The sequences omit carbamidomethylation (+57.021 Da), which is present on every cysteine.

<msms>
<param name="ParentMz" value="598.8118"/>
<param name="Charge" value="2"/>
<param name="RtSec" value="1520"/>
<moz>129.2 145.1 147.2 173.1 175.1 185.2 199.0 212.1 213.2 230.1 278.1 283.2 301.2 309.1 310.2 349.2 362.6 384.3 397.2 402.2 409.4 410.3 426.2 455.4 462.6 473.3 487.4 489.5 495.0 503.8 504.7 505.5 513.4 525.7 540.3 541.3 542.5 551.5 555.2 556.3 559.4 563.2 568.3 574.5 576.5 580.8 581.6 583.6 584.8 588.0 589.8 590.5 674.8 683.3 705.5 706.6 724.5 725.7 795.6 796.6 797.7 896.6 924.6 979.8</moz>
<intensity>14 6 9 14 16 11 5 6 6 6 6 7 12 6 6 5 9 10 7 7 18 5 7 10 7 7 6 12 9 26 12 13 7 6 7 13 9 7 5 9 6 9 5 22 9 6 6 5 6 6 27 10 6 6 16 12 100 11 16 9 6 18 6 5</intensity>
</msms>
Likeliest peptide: TAQTAPAFPHR (0.99)
Modifications: none; Elemental formula: C53H81N17O15; Theoretical neutral mass: 1195.6098 Da; Precursor mass error: -0.6 ppm; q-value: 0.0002; Source protein: Aspartate carbamoyltransferase catalytic subunit (pyrB, A9W737); Position in protein: 2-12; Residues the ladder does not order: T1-A2, P6-A7, P9-H10
Peak labels: 145.1 -> a2, 173.1 -> b2, 175.1 -> y1, 283.2 -> b3-H2O, 301.2 -> b3, 384.3 -> b4-H2O, 402.2 -> b4, 409.4 -> y3, 410.3 -> y3 isotope, 455.4 -> b5-H2O, 473.3 -> b5, 556.3 -> y4, 589.8 -> precursor-H2O++, 724.5 -> y6, 725.7 -> y6 isotope, 795.6 -> y7, 796.6 -> y7 isotope, 896.6 -> y8

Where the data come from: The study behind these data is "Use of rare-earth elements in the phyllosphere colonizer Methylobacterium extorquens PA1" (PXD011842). The biological source of the sample is Methylorubrum extorquens PA1. Cleaved with trypsin. The instrument was Orbitrap Fusion, and the fragmentation method was HCD. Fragment m/z values are accurate only to about 0.5.